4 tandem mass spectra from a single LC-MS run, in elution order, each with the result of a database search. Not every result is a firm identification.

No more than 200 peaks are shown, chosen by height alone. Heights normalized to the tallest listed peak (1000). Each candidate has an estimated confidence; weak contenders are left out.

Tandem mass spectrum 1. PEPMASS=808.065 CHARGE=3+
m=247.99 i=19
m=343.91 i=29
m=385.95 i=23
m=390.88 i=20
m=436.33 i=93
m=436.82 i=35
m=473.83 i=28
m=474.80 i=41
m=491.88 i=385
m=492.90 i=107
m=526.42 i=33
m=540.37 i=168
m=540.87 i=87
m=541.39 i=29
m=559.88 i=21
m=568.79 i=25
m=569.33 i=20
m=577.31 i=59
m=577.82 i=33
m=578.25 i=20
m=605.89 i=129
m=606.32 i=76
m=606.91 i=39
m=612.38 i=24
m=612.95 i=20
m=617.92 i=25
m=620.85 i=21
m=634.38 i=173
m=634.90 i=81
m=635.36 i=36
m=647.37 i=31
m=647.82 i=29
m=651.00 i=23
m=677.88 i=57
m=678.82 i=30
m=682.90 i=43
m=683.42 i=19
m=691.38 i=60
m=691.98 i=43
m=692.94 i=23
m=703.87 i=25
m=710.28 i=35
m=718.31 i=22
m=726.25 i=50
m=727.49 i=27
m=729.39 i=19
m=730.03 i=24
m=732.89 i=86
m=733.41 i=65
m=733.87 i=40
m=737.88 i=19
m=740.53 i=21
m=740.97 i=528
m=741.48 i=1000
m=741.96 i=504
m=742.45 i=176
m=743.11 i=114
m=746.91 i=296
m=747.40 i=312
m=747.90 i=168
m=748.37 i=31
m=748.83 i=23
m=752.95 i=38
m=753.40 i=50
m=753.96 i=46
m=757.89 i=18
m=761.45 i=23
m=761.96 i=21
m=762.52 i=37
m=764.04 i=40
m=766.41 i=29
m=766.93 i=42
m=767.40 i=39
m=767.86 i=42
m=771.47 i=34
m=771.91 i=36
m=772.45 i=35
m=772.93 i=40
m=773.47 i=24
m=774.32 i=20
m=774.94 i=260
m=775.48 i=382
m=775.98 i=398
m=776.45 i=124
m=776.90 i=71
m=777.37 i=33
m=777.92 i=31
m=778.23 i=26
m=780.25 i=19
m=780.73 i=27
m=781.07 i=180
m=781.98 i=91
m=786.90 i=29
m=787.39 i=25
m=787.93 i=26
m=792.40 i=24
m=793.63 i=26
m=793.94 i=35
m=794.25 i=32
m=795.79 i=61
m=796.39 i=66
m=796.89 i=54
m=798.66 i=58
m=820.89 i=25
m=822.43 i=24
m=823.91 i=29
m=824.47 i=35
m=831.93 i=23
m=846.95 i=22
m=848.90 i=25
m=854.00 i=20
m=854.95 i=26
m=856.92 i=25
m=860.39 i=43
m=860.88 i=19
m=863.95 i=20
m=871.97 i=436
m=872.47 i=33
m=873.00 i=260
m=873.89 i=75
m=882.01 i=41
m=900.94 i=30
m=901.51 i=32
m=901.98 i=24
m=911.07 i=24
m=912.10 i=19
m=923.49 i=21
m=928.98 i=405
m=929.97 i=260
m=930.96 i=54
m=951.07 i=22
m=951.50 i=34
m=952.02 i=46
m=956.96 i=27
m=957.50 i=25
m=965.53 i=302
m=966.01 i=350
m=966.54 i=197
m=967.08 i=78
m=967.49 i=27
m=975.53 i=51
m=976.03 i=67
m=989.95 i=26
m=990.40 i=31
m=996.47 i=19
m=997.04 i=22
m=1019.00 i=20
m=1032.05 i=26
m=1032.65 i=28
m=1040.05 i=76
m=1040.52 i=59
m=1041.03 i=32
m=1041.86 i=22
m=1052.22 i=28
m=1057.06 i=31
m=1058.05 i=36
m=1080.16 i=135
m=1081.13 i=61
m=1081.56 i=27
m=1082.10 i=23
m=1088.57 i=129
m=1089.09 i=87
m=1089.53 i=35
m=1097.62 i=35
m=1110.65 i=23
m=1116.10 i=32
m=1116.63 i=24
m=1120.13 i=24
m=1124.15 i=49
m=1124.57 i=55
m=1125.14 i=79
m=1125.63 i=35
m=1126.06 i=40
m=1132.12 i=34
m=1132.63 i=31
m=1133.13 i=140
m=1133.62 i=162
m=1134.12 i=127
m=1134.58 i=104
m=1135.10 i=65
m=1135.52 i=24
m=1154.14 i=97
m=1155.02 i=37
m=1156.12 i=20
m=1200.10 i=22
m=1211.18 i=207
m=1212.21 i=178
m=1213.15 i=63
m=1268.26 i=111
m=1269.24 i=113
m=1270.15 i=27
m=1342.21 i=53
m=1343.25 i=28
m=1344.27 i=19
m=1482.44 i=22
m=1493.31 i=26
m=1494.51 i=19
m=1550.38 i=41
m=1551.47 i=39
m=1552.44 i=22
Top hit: [TMT6plex]-RGPP[Oxidation]GAP[Oxidation]GEMGPQGPPGEP[Oxidation]GFR
Confidence in the match: leaning
Labelled peaks: 871.97 (y8) | 928.98 (y9) | 775.98 (b14^2) | 491.88 (y4) | 966.01 (b18^2) | 747.40 (b13^2) | 774.94 (y7) | 929.97 (y9 iso1) | 1211.18 (y12 or b10) | 781.07 (b6) | 634.38 (b11^2) | 540.37 (b9^2) | 1080.16 (b9) | 605.89 (y12^2 or b10^2) | 1268.26 (b11) | 492.90 (y4 iso1) | 1154.14 (y11) | 436.33 (y8^2) | 781.98 (b6 iso1) | 1081.13 (b9 iso1) | 677.88 (y6) | 1342.21 (y13) | 1550.38 (b14) | 1551.47 (b14 iso1) | 1155.02 (y11 iso1) | 1057.06 (y10) | 678.82 (y6 iso1) | 1343.25 (y13 iso1) | 1493.31 (b13) | 385.95 (b1) | 951.07 (b8) | 620.85 (y5) | 1494.51 (b13 iso1)

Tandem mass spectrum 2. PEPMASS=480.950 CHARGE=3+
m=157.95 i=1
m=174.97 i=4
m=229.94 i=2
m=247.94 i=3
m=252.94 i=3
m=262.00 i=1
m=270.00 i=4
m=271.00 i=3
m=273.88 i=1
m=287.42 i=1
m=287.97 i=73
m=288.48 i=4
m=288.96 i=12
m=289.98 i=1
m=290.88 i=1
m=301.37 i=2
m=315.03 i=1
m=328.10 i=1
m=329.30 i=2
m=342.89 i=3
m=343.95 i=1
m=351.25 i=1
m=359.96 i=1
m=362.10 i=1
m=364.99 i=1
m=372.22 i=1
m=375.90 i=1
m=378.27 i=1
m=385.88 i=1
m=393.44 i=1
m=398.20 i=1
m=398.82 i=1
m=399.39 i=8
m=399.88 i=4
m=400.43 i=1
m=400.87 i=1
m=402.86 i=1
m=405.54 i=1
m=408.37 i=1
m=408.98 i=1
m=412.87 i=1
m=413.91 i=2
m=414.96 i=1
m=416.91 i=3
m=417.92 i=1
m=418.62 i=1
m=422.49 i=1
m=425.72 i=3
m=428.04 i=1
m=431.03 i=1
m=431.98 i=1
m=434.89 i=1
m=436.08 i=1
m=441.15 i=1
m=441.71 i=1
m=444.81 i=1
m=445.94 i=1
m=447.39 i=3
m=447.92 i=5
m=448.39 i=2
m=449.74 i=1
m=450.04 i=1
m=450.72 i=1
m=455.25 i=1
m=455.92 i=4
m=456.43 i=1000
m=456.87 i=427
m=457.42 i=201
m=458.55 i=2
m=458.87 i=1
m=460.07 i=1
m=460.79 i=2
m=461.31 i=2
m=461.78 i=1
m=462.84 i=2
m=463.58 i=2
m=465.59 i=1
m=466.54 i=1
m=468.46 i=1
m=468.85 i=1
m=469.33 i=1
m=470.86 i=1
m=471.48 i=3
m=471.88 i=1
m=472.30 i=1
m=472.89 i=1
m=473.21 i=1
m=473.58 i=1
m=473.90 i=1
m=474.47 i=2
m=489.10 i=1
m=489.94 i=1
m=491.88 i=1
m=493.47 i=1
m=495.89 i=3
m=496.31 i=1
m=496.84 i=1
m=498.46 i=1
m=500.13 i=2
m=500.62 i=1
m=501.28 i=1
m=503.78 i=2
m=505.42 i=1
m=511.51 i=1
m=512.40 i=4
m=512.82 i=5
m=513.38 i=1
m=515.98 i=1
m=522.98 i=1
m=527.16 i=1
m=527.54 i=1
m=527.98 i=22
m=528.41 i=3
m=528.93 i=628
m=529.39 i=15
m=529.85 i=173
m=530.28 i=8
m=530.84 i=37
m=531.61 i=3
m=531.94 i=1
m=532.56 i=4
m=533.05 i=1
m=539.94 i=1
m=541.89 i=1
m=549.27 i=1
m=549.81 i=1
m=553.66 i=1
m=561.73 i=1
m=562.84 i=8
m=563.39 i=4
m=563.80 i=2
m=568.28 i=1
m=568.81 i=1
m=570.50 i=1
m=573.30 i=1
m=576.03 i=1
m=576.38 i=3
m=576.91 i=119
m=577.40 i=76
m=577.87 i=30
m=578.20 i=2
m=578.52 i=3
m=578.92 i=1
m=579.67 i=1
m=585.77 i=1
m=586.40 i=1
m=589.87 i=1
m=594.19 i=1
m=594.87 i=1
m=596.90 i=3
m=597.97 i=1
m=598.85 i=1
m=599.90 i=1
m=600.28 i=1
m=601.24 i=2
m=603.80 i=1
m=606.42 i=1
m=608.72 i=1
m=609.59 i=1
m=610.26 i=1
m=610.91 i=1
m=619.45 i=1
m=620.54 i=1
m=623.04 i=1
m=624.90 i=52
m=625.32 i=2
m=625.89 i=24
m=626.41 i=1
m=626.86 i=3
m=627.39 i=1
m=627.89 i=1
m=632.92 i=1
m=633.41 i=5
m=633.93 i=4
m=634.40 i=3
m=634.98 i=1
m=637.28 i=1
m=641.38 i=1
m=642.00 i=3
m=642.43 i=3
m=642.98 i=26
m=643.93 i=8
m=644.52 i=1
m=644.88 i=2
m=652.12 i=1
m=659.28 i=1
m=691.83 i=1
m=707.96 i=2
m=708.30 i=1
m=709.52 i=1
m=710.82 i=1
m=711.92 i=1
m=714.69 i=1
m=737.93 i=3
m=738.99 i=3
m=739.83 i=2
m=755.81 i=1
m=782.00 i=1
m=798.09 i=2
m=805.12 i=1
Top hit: [TMT6plex]-LADLRPEEIR
Confidence in the match: tentative
Labelled peaks: 456.43 (y7^2) | 528.93 (b3) | 576.91 (b8^2) | 287.97 (y2) | 642.98 (y5) | 527.98 (y4-H2O) | 643.93 (y5 iso1)

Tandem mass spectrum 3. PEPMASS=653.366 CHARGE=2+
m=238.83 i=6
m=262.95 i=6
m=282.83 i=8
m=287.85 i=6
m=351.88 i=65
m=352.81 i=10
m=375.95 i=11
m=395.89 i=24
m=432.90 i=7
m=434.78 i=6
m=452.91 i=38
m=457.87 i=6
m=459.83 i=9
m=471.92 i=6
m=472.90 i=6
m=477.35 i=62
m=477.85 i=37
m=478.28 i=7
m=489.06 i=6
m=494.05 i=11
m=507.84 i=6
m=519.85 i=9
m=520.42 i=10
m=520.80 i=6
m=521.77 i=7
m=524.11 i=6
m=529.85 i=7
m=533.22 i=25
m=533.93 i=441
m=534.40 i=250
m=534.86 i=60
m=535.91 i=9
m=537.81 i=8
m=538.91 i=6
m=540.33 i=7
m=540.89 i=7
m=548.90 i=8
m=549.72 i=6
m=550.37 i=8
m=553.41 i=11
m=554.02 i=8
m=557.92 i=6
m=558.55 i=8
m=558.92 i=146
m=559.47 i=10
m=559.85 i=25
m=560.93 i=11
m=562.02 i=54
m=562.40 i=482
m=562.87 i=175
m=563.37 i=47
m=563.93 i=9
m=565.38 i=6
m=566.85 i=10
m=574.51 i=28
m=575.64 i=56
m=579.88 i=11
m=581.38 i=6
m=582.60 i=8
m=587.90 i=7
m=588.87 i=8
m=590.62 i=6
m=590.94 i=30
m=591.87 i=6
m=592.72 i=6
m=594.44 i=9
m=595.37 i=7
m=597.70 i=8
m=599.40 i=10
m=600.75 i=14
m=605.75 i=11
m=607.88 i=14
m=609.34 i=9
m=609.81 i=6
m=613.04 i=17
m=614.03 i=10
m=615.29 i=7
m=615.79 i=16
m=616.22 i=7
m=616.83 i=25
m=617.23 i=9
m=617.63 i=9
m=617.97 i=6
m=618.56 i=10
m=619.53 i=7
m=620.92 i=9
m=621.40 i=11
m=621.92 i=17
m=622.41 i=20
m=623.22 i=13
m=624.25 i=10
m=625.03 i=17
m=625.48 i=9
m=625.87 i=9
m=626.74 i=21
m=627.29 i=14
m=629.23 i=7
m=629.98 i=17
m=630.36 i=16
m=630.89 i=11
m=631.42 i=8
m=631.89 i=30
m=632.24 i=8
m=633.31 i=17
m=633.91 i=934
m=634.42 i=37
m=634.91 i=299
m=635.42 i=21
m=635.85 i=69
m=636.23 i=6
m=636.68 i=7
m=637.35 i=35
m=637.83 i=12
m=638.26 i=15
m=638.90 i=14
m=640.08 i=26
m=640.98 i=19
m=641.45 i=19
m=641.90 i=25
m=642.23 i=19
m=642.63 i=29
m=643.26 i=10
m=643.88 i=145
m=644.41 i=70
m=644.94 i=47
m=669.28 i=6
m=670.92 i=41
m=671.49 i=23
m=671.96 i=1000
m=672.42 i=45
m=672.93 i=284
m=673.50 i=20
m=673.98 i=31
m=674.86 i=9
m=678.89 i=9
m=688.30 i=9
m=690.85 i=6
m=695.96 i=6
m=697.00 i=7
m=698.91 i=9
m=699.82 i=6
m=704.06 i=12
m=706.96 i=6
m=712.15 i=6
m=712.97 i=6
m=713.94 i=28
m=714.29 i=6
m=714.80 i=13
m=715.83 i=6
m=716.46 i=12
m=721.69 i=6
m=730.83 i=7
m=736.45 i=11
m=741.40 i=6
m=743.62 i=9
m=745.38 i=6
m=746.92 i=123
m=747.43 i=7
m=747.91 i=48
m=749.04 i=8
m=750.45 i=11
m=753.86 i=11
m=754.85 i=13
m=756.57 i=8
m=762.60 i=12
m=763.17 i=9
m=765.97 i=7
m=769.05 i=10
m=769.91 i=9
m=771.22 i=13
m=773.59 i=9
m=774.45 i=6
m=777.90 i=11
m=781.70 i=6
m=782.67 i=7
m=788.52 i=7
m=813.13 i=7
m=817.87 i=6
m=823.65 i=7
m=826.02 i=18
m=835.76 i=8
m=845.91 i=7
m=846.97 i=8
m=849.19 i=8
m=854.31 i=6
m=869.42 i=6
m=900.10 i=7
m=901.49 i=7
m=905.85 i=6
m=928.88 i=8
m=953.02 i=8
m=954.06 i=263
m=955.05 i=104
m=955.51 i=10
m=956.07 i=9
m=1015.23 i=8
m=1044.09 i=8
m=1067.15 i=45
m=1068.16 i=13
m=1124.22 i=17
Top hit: [TMT6plex]-TEVLPGQLGY
Confidence in the match: tentative
Labelled peaks: 671.96 (b4) | 633.91 (y6) | 954.06 (b7) | 558.92 (b3) | 746.92 (y7) | 955.05 (b7 iso1) | 351.88 (y3) | 1067.15 (b8) | 616.83 (y6-NH3) | 1068.16 (b8 iso1) | 352.81 (y3 iso1)

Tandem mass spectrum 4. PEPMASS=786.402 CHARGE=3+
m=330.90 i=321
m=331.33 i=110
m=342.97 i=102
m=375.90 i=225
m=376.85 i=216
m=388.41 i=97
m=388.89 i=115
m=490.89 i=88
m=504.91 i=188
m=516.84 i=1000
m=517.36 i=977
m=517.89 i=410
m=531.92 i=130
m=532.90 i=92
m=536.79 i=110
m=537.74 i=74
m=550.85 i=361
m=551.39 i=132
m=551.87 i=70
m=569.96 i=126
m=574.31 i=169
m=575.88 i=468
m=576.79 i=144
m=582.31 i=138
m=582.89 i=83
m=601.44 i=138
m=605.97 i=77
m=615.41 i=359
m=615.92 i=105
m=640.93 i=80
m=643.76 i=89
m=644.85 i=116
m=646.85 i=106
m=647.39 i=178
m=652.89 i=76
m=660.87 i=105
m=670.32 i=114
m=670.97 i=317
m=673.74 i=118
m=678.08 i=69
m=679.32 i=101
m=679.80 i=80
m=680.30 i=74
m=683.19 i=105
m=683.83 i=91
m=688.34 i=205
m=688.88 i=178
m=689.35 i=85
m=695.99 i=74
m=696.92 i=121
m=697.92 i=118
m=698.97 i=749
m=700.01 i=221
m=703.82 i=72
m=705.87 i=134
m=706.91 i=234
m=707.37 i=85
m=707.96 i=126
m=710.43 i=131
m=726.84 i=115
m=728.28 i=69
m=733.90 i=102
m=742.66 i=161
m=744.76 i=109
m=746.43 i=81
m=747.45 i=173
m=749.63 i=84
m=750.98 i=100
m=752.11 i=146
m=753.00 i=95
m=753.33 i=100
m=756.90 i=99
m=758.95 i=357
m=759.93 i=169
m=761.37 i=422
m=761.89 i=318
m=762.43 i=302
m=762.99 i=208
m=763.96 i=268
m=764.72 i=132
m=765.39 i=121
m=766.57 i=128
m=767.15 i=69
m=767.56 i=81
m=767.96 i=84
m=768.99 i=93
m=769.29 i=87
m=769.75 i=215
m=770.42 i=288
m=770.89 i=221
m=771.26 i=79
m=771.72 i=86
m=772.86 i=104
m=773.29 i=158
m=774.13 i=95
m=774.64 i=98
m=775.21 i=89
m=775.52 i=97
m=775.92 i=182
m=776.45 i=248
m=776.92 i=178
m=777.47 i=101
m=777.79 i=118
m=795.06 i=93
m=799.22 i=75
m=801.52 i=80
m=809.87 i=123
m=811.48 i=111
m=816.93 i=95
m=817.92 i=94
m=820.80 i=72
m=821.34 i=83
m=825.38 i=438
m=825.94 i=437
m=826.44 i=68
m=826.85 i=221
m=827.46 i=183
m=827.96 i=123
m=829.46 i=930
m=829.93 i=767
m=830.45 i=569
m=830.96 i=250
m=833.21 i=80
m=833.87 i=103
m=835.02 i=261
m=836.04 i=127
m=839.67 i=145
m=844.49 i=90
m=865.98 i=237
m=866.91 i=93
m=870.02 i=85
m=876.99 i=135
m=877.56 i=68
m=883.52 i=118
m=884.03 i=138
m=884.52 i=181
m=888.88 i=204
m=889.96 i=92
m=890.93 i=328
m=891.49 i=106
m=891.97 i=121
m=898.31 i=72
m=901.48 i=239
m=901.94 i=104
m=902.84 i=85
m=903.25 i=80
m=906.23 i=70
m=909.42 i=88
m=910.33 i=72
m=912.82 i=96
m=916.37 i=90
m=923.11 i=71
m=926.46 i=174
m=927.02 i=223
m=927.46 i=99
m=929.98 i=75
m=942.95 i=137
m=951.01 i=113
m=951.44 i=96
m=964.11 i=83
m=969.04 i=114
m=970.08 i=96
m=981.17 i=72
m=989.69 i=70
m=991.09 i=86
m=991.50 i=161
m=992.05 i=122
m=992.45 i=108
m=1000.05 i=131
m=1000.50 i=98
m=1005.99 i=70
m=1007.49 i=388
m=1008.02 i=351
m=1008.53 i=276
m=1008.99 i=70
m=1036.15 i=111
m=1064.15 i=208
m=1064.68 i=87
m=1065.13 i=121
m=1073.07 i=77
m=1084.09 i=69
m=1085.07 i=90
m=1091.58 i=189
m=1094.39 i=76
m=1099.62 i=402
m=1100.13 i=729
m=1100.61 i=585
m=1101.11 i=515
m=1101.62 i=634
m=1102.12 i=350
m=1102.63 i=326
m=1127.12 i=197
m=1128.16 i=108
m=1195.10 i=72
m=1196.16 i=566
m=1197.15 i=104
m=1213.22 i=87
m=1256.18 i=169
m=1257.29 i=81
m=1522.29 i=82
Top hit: [TMT6plex]-ILNEMRDQYEQ[Deamidated]MAEK[TMT6plex]
Confidence in the match: leaning
Not ruled out: [TMT6plex]-ILNEMRDQYEQMAEK[TMT6plex] at M+1, doubtful; [TMT6plex]-ILNEMRDQ[Deamidated]YEQMAEK[TMT6plex], doubtful
Labelled peaks under the best match: 829.46 (y11^2) | 698.97 (b4) | 575.88 (y3) | 825.94 (b11^2) | 761.37 (b10^2) | 1007.49 (y14^2) | 550.85 (b7^2) | 615.41 (b8^2) | 890.93 (b12^2) | 763.96 (y10^2) | 706.91 (y4) | 375.90 (y1) | 700.01 (b4 iso1) | 504.91 (y2) | 1256.18 (y8) | 576.79 (y3 iso1) | 569.96 (b3) | 951.01 (y13^2) | 342.97 (b1) | 991.09 (b14^2) | 1257.29 (y8 iso1) | 605.97 (b8-H2O^2)

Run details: Species sampled: Homo sapiens. Lens capsule and aqueous humor from cataract surgery patients with exfoliation syndrome or exfoliation glaucoma were compared with cataract controls using TMT proteomics. The aim was to define the composition of exfoliation material and find biomarkers. Sample conditions: material: lens capsule; fraction: 21% acetonitrile elution step. The digesting enzyme was trypsin. The spectra come from Orbitrap Fusion, and fragmentation was by CID. Fragments were measured at unit resolution, so match them within 0.5 m/z.